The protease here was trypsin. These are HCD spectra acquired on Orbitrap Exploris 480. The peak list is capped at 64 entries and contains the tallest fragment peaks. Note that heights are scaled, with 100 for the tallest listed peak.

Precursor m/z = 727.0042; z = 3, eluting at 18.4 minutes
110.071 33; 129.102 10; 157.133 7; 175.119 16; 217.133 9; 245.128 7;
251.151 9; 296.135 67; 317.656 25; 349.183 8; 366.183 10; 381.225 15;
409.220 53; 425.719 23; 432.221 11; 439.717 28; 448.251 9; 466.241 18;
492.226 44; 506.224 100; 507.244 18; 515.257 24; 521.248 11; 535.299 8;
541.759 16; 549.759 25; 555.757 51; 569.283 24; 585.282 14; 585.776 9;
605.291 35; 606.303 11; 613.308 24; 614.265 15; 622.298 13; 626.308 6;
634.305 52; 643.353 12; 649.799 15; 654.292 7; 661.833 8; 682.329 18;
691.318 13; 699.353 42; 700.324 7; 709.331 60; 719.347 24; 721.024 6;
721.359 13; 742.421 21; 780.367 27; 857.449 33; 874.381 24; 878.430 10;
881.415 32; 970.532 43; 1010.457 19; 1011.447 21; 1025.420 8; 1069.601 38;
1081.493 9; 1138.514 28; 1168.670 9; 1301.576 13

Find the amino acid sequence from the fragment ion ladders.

Precursor: m/z 727.0042; charge: 3+; neutral mass: 2177.991 Da.

y series, C-terminal end first, starting from the mass of water plus a proton (19.018):
y1 175.119: +156.101 = R
y3 349.183: +174.064 = possibly A + C, or S + S (order not shown)
y4 448.251: +99.068 = V
y? 622.298: +174.047 = possibly A + C, or S + S (order not shown)
y? 709.331: +87.033 = S
y? 780.367: +71.036 = A
y? 881.415: +101.048 = T
y? 1010.457: +129.042 = E
y? 1081.493: +71.036 = A
y? 1138.514: +57.021 = G
y? 1301.576: +163.062 = Y
Between the last y ion and the whole peptide (MH+): 877.42 = a stretch of undetermined residues

b fragments, read from the N-terminus, starting with one proton (1.007):
b? 634.305: +633.298 = a stretch of undetermined residues
b? 878.430: +244.125 = possibly F + P, or L/I + M (order not shown)

From these steps alone: <633.298><244.125>YGAETAS<174.047>V<174.064>R.

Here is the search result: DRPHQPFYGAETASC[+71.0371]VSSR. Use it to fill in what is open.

- DRPHQ: calculated 633.298, observed 633.298
- PF: calculated 244.121, observed 244.125
- C[+71.0371]: calculated 174.046, observed 174.047
- SS: calculated 174.064, observed 174.064
Its calculated mass is 2177.991 Da, and the precursor gives 2177.991.

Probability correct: 90%
Identified fragments: 110.071 Imm-H, 175.119 y1, 317.656 b5^2+, 349.183 y3, 366.183 b6^2+, 439.717 b7^2+, 448.251 y4, 521.248 b8^2+, 549.759 b9^2+, 585.282 b10^2+, 622.298 y5, 634.305 b5, 649.799 b11^2+, 691.318 y6-H2O, 700.324 b12^2+, 709.331 y6, 780.367 y7, 878.430 b7, 881.415 y8, 1010.457 y9, 1081.493 y10, 1138.514 y11, 1301.576 y12